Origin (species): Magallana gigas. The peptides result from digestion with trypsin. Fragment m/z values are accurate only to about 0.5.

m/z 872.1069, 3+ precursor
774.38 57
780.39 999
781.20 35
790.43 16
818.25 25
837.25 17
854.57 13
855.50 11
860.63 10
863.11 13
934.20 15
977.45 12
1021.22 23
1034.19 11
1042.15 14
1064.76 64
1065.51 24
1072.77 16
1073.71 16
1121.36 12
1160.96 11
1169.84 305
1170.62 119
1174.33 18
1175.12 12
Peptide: YLPLSSSGEDLYKNTQDGILLC[+57.0215]K
Confidence: 0.90
Modified residues: carbamidomethylation on C22 | Elemental formula: C115H184N28O39S | Theoretical neutral mass: 2613.2996 Da | Mass error: -0.3 ppm | Explained intensity: 74% | Bonds covered: 3 of 22 | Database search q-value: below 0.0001 | Order not fixed by the main ion series: Y1-L2, P3-L4, S6-K23
Peak annotations: y21+++ (780.39) | y21++ (1169.84) | y19++ (1064.76) | y18++ (1021.22)